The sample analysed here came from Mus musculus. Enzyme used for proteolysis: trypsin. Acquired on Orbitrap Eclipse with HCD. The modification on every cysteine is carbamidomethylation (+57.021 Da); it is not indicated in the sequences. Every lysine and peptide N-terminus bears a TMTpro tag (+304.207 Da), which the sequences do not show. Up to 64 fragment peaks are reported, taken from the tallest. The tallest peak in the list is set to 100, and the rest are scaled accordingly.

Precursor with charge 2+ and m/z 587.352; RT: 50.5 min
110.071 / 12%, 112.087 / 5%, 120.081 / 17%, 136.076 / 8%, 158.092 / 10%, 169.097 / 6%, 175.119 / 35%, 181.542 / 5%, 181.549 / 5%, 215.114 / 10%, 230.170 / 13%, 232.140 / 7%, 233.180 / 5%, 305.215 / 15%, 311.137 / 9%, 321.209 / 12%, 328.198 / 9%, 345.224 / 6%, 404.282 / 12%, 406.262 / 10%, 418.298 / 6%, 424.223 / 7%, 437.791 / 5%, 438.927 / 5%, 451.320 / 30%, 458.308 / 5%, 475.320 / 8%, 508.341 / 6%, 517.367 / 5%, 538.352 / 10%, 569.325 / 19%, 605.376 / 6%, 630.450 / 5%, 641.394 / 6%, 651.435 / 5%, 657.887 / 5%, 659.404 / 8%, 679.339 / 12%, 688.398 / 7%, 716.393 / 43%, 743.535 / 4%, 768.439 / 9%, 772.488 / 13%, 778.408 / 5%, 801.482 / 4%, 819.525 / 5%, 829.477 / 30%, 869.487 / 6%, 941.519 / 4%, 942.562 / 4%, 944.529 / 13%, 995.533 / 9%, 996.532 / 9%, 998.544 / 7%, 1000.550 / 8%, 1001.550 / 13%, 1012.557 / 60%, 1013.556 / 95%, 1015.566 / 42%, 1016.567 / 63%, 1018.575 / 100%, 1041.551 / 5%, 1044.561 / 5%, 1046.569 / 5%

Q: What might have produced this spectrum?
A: TYFLLGR
Probability correct: 0.99
Could also be: none found

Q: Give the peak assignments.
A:
m/z 716.393: b3
m/z 175.119: y1
m/z 829.477: b4
m/z 569.325: b2
m/z 120.081: immonium F
m/z 305.215: intact tag
m/z 406.262: b1
m/z 158.092: y1-NH3
m/z 215.114: y2-NH3
m/z 328.198: y3-NH3
m/z 768.439: y6
m/z 136.076: immonium Y
m/z 688.398: a3
m/z 232.140: y2
m/z 424.223: int(YFL)
m/z 345.224: y3
m/z 605.376: y5
m/z 112.087: immonium R-NH3
m/z 458.308: y4
m/z 801.482: a4
m/z 942.562: b5

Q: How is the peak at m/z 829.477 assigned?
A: m/z: 829.477 | Ion: b4 | Description: the first 4 residues (TYFL), charge 1+